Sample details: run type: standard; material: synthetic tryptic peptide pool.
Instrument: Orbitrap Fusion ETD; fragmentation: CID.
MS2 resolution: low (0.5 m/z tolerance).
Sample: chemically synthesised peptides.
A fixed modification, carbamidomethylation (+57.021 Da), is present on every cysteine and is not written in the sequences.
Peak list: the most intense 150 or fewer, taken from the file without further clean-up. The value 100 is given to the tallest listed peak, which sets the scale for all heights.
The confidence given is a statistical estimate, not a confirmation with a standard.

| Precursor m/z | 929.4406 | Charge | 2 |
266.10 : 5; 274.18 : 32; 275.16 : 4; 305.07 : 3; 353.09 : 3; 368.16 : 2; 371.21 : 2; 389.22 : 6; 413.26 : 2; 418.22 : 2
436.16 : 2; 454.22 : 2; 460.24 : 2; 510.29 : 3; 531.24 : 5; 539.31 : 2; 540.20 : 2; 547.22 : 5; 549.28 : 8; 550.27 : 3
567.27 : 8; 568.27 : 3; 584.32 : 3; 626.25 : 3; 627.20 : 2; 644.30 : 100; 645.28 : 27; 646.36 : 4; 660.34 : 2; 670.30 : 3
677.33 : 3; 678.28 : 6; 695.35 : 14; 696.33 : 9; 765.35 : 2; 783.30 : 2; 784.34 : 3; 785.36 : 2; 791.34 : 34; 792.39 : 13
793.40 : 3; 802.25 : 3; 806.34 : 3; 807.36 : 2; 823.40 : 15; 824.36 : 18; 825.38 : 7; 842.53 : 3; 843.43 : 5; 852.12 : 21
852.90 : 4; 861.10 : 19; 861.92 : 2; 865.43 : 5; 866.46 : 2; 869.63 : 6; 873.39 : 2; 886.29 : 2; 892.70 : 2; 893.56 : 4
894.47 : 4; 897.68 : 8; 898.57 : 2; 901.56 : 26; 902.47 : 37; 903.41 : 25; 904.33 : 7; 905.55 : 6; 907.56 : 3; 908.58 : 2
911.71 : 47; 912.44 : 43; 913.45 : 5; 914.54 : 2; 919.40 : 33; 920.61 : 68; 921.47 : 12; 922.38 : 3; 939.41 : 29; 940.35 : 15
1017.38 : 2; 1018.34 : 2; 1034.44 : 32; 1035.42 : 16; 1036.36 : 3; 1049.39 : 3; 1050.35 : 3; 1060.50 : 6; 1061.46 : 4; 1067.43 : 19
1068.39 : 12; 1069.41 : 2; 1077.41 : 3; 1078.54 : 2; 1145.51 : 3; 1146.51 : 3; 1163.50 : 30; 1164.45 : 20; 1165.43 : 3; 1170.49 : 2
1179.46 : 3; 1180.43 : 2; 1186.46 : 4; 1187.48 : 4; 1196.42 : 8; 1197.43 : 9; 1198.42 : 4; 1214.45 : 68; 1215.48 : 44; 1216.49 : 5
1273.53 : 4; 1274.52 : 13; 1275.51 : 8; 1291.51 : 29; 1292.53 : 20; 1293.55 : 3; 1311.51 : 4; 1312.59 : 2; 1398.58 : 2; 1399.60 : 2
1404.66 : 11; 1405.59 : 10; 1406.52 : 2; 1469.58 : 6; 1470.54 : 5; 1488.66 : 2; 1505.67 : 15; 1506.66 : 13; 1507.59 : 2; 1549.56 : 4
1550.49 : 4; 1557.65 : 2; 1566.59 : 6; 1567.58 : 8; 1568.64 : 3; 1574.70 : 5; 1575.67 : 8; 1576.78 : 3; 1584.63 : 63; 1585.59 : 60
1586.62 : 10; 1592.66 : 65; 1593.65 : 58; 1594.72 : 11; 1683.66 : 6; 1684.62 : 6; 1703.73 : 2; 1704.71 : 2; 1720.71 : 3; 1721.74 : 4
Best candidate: HQSTLQEDQFPSADVR (very strong, 99%)
Elemental formula: C78H120N24O29
Calculated mass: 1856.8653 Da
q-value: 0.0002
Neutral mass: 1856.867 Da
Stretches of unproven order: none
Annotated peaks:
- b2, 266.10
- y2, 274.18
- b3, 353.09
- y3-H2O, 371.21
- y3, 389.22
- b4-H2O, 436.16
- b4, 454.22
- y4, 460.24
- y5, 547.22
- b5-H2O, 549.28
- b5, 567.27
- b5 M+1, 568.27
- y6-H2O, 626.25
- y6, 644.30
- y6 M+1, 645.28
- b6-H2O, 677.33
- b6-NH3, 678.28
- b6, 695.35
- y7, 791.34
- y7 M+1, 792.39
- b7-H2O, 806.34
- b7, 824.36
- b7 M+1, 825.38
- y15++, 861.10
- y8, 919.40
- p-H2O++, 920.61
- b8, 939.41
- b8 M+1, 940.35
- y9, 1034.44
- y9 M+1, 1035.42
- b9-H2O, 1049.39
- b9, 1067.43
- b9 M+1, 1068.39
- y10-H2O, 1145.51
- y10-NH3, 1146.51
- y10, 1163.50
- y10 M+1, 1164.45
- a10, 1186.46
- b10-H2O, 1196.42
- b10-NH3, 1197.43
- b10-NH3 M+1, 1198.42
- b10, 1214.45
- b10 M+1, 1215.48
- y11-H2O, 1273.53
- y11-NH3, 1274.52
- y11-NH3 M+1, 1275.51
- y11, 1291.51
- y11 M+1, 1292.53
- b11, 1311.51
- b11 M+1, 1312.59
- b12, 1398.58
- b12 M+1, 1399.60
- y12, 1404.66
- y12 M+1, 1405.59
- b13, 1469.58
- b13 M+1, 1470.54
- y13-NH3, 1488.66
- y13, 1505.67
- y13 M+1, 1506.66
- b14-H2O, 1566.59
- b14-NH3, 1567.58
- b14-NH3 M+1, 1568.64
- y14-H2O, 1574.70
- y14-NH3, 1575.67
- y14-NH3 M+1, 1576.78
- b14, 1584.63
- b14 M+1, 1585.59
- y14, 1592.66
- y14 M+1, 1593.65
- b15, 1683.66
- b15 M+1, 1684.62
- y15-NH3, 1703.73
- y15-NH3 M+1, 1704.71
- y15, 1720.71
- y15 M+1, 1721.74